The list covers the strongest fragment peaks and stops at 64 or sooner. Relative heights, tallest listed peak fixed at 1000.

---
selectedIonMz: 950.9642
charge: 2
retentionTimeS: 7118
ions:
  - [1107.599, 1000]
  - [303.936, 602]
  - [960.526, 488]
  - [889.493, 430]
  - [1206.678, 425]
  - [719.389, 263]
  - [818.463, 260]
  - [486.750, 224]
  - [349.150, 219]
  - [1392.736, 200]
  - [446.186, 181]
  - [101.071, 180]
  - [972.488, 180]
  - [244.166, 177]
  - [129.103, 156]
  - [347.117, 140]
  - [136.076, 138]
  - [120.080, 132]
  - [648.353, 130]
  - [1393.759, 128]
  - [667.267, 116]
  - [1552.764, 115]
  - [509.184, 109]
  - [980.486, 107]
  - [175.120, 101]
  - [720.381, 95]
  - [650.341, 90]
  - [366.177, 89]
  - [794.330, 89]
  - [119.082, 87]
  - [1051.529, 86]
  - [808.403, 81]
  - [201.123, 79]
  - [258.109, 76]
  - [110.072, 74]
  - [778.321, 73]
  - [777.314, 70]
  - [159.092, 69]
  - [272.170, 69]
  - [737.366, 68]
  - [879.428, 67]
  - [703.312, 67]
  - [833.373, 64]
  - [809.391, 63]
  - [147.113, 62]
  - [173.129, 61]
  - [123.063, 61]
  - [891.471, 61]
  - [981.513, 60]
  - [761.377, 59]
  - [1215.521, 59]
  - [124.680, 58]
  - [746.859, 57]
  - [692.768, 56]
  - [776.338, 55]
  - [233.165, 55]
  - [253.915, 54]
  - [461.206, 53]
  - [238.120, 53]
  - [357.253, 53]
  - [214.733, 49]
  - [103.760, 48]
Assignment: YGQC(cam)WVFAAVAC(cam)TVLR (0.99)
Chemical formula: C86H129N23O22S2; Calculated mass: 1899.9124 Da; Mass error: +0.8 ppm; Matched intensity: 56%; Cleavages seen: 10 of 15; Protein: Protein-glutamine gamma-glutamyltransferase 2 (Tgm2, P21981); Organism: Mus musculus; Residues whose order the peaks leave open: Y1-Q3, C12-L15
Interpreted peaks:
  101.071 immonium Q
  120.080 immonium F
  136.076 immonium Y
  159.092 immonium W
  173.129 int TV-CO
  175.120 y1
  201.123 int TV
  347.117 int C(cam)W
  349.150 b3
  446.186 int C(cam)WV
  509.184 b4
  648.353 y5
  719.389 y6
  777.314 b6-NH3
  794.330 b6
  818.463 y7
  889.493 y8
  960.526 y9
  1107.599 y10
  1206.678 y11
  1392.736 y12
  1552.764 y13

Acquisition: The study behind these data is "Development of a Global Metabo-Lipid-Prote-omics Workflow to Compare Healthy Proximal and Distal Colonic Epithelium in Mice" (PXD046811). This sample is of Mus musculus origin. Sample details: genotype: wild type; health: healthy. The sample was digested using trypsin. MS/MS on Q Exactive HF-X, fragmentation by HCD.